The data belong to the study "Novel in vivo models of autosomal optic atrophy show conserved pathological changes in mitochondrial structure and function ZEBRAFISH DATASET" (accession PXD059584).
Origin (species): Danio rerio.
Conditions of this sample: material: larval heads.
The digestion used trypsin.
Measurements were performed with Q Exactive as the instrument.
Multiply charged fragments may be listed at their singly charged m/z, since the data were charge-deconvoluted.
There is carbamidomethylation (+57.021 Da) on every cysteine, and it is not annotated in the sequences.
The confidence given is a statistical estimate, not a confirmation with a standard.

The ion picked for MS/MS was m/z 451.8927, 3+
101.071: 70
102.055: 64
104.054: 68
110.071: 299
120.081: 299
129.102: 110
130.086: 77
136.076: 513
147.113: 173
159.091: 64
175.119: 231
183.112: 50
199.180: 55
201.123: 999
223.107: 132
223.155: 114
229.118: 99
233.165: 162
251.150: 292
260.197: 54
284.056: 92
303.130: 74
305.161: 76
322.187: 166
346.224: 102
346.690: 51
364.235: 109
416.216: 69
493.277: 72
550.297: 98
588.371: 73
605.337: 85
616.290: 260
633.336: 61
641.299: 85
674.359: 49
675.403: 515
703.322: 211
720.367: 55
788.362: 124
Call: HLIEGTSYMFR
Assignment confidence: very high
Next best: none
Chemical formula: C61H92N16O17S; Monoisotopic mass: 1352.6547 Da; Backbone bonds with an ion: 8 of 10; From protein: Titin isoform X1 (ttn.2, A0AC58GHF7); Residues: 16069-16079; Organism: Danio rerio; Residues the ladder does not order: H1-L2, Y8-M9
Peaks accounted for: immonium E at 102.055, immonium M at 104.054, immonium H at 110.071, immonium F at 120.081, immonium Y at 136.076, y1+ at 175.119, a2+ at 223.155, b2+ at 251.150, y2-NH3+ at 305.161, y2+ at 322.187, b3-H2O+ at 346.224, b3+ at 364.235, b4+ at 493.277, b5+ at 550.297, y4+ at 616.290, b6-H2O+ at 633.336, y5+ at 703.322, b7-H2O+ at 720.367